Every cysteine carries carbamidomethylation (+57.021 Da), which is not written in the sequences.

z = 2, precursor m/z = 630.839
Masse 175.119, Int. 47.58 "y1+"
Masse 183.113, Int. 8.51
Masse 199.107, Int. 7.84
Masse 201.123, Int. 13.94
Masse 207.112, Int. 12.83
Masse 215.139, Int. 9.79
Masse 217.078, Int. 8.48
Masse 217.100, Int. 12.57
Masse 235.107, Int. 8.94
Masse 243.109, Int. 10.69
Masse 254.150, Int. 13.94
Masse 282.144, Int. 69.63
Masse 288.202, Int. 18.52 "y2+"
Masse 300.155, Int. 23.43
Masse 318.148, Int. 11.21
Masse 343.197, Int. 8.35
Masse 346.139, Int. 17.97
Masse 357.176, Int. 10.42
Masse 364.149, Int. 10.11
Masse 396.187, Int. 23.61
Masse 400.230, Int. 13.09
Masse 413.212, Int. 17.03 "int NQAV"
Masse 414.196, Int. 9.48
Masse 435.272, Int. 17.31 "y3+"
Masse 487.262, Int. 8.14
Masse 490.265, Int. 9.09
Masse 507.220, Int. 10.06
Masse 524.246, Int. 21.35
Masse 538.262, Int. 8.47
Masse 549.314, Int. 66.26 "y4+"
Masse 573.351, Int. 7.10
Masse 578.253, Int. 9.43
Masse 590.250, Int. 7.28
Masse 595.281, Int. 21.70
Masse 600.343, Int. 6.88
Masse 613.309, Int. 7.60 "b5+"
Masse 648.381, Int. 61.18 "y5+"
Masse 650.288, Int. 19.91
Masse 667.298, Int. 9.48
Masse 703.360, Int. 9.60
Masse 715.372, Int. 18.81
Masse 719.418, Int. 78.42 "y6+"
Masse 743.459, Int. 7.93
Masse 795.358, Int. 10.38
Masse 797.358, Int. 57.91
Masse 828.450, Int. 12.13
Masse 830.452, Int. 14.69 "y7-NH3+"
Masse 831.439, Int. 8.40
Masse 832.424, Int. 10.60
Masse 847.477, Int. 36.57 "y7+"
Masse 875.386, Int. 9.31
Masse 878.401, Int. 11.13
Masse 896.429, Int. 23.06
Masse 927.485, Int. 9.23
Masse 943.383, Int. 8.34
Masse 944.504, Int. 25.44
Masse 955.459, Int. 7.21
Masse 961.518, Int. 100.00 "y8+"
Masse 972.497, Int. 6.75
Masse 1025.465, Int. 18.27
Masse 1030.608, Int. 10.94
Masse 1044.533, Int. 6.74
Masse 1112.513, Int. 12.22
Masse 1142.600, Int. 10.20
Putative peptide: (+43.01)-QKNQAVNFLR
Match confidence: fairly high, 90%
Mods: carbamylation on the N-terminus | Formula: C54H89N19O16 | Cleavages seen: 8 of 9 | From protein: Charged multivesicular body protein 1b (CHMP1B, Q7LBR1) | Protein's organism: Homo sapiens | Measured neutral mass: 1259.663 Da

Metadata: The sample comes from Homo sapiens. Experimental condition: run type: fraction series; strain: Jurkat; material: cell lysate; extract: ubiquitinated peptides (COFRADIC enrichment); method: Q Exactive. Protein cleavage by trypsin. Fragmentation was done with HCD.